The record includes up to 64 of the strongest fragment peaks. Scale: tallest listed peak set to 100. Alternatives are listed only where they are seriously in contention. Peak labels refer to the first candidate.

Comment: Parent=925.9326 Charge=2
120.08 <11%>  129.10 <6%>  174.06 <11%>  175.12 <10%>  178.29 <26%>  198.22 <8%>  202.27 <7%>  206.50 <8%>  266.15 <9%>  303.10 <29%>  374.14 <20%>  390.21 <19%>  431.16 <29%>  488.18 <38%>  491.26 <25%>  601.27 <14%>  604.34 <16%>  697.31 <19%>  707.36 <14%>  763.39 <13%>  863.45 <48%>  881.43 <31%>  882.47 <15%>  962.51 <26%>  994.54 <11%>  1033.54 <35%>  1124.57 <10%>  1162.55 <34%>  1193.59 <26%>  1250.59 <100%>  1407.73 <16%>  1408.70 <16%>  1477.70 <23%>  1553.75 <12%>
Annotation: 174.06 [b1], 175.12 [y1], 303.10 [b2], 374.14 [b3], 390.21 [y4], 431.16 [b4], 488.18 [b5], 491.26 [y5], 601.27 [b6], 604.34 [y6], 863.45 [y8], 962.51 [y9], 1033.54 [y10], 1193.59 [y11], 1250.59 [y12], 1477.70 [y15]
Proposed sequence: (ac)-MEAGGLGC(cam)AVC(cam)VLTGASR (confident, 99%)
PTMs: acetylation on the N-terminus, carbamidomethylation on C8 and carbamidomethylation on C11
Share of listed intensity explained: 64%
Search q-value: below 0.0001
Precursor neutral mass: 1849.851 Da

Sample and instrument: The sample analysed here came from Mus musculus. Conditions of this sample: material: liver; extract: carbamyl-lysine peptide immunoenrichment. Digestion enzyme: trypsin. Spectra from Orbitrap Fusion Lumos, fragmentation method HCD.